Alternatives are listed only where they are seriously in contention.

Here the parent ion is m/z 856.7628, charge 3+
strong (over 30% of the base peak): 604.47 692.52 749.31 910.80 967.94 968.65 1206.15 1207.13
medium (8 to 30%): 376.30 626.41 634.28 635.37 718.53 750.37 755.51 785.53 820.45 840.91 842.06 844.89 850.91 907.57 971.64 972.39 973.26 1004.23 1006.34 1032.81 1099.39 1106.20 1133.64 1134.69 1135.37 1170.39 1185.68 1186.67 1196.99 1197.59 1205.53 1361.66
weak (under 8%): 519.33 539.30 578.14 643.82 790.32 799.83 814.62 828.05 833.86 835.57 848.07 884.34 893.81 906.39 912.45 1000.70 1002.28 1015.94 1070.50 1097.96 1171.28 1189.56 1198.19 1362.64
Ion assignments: y1 +K(tmt) at 376.30, y2 +Y at 539.30, y3 +S at 626.41, y4 +E at 755.51, y5 +E(na) at 906.39, y8++ +TLS at 604.47, y10++ +LD at 718.53, y14++ at 910.80, y15++ +D at 967.94, y17++ +FD at 1099.39, y18++ +A at 1134.69, b3 +(tmt)-AAF at 519.33, b4 +D at 634.28, b5 +D at 749.31, b6 +A at 820.45, b9 +IAE at 1133.64, b11 +LD at 1361.66, b15++ at 907.57, b16++ +E at 972.39, y8-H2O at 1189.56, b17-H2O++ at 1006.34, precursor-H2O+++ at 850.91, b4 isotope at 635.37, b5 isotope at 750.37, b11 isotope at 1362.64
Top hit: (tmt)-AAFDDAIAELDTLSEESYK(tmt) with a sodium ion in place of a proton (+21.982 Da); the site is not settled [90%]
Protein match: 14-3-3 protein epsilon (YWHAE, P62258) | Position in protein: 197-215 | Observed mass: 2567.267 Da

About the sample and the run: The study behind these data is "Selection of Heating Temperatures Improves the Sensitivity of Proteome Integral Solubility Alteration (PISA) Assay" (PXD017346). The sample material stems from Homo sapiens. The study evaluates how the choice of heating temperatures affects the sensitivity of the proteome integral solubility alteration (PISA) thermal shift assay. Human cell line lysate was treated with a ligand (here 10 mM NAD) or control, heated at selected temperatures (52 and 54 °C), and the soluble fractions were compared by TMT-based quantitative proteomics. The sample: material: cell line lysate. Protein digestion was performed with trypsin. Fragmentation was carried out by CID, with Orbitrap Fusion as the instrument. Fragment masses are of low resolution, good to about 0.5 m/z.